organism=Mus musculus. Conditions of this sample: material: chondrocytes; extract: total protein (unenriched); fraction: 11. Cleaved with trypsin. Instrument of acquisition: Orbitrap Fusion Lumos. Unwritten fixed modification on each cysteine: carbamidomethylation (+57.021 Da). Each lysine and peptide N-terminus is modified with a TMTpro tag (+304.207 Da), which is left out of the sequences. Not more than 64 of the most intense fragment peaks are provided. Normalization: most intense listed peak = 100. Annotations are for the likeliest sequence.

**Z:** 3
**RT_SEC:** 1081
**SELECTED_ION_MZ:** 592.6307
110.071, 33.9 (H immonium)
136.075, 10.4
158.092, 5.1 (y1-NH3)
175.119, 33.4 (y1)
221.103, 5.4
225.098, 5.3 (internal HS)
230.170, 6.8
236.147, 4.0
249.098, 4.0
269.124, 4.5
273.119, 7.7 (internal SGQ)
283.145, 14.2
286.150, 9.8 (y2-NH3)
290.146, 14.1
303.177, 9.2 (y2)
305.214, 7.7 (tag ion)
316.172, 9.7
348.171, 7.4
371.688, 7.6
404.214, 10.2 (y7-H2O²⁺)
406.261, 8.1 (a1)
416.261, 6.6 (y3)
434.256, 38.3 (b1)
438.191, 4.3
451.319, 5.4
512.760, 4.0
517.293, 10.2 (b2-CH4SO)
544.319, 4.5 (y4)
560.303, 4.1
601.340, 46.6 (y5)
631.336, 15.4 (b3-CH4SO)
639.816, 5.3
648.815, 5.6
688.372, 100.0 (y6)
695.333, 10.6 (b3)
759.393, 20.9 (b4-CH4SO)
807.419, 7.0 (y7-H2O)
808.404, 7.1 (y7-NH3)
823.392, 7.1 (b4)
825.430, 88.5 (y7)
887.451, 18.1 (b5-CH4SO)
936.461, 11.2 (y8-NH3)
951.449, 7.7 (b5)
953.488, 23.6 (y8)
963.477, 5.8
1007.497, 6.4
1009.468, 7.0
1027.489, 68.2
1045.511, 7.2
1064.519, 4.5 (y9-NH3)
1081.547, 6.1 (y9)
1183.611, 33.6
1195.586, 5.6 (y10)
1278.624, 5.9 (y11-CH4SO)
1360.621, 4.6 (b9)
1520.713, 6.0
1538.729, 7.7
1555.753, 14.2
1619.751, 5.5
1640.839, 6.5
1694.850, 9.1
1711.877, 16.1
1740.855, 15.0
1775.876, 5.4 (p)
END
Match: EM[Oxidation]NQQHSGQIQR (99%)
Modifications: oxidation on M2
Chemical formula: C65[13C]7H119N23[15N]2O25S
Monoisotopic mass: 1774.8705 Da
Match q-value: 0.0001
Source protein: DNA excision repair protein ERCC-5 (Ercc5, P35689)
Location: 253-264
Species: Mus musculus
Observed mass: 1774.870 Da
Residues the ladder does not order: none